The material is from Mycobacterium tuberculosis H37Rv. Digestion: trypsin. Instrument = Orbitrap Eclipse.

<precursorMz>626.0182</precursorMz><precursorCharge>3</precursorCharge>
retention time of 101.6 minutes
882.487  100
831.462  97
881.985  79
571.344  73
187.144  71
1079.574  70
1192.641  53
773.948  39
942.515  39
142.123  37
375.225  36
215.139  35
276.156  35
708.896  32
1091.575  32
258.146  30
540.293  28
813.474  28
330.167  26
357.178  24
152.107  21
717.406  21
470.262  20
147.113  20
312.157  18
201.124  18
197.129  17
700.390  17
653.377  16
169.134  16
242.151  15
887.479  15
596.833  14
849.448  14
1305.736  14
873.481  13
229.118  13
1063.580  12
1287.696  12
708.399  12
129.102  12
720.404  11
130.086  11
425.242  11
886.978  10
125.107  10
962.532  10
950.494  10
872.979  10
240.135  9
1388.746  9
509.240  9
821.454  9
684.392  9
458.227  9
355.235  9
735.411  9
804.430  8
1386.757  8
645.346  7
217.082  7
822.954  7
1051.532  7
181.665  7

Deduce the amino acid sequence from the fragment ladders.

With a charge of 3+, the precursor at m/z 626.0182 amounts to 1875.033 Da as a neutral molecule.

The y series goes from the C-terminus, and its starting value is water plus a proton (19.018):
y1 147.113: +128.095 = K
y2 276.156: +129.043 = E
y3 375.225: +99.069 = V
y5 571.344: +196.119 = possibly P + V
y6 700.390: +129.046 = E
y7 813.474: +113.084 = L/I
y8 942.515: +129.041 = E
y9 1079.574: +137.059 = H
y11 1305.736: +226.162 = possibly L/I + L/I
Whole peptide (MH+) minus the last y ion: 570.30 = an unresolved gap

Start at 1.007 (a proton) and follow the b series from the N-terminus:
b2 215.139: +214.132 = possibly L/I + T
b3 330.167: +115.028 = D
b? 684.392: +354.225 = an unresolved gap
b? 1063.580: +379.188 = an unresolved gap

From b 330.167, y 1305.736 and the neutral mass: 241.14 = possibly L/I + Q
From b 684.392, y 1305.736 and the neutral mass: 113.08 = L/I
From b 684.392, y 1079.574 and the neutral mass: 113.08 = L/I

Together the steps give {214.132}D{241.14}LLHELE{196.119}VEK, with each open stretch written as its mass. L = Leu or Ile.

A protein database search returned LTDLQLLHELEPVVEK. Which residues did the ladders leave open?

- LT: calculated 214.132, observed 214.132
- LQ: calculated 241.143, observed 241.14
- PV: calculated 196.121, observed 196.119
Its calculated mass is 1875.035 Da, and the precursor gives 1875.033.

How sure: 99%
Annotated peaks: 147.113 (y1) | 276.156 (y2) | 375.225 (y3) | 571.344 (y5) | 700.390 (y6) | 813.474 (y7) | 942.515 (y8) | 1079.574 (y9) | 540.293 (y9^2) | 596.833 (y10^2) | 1305.736 (y11) | 653.377 (y11^2) | 717.406 (y12^2) | 773.948 (y13^2) | 831.462 (y14^2) | 881.985 (y15^2) | 215.139 (b2) | 330.167 (b3) | 684.392 (b6) | 1063.580 (b9) | 129.102 (y1-18) | 130.086 (y1-17) | 258.146 (y2-18) | 708.399 (y12-18^2) | 708.896 (y12-17^2) | 822.954 (y14-17^2) | 872.979 (y15-18^2) | 197.129 (b2-18) | 312.157 (b3-18) | 425.242 (b4-18) | 1287.696 (b11-18) | 187.144 (a2) | 201.124 (internal-DL-28) | 217.082 (internal-TD) | 229.118 (internal-DL) | 242.151 (internal-LQ) | 355.235 (internal-LQL) | 357.178 (internal-DLQ) | 458.227 (internal-TDLQ) | 470.262 (internal-DLQL) | 509.240 (internal-HELE) | 873.481 (y15-18^2 13C) | 882.487 (y15^2 13C)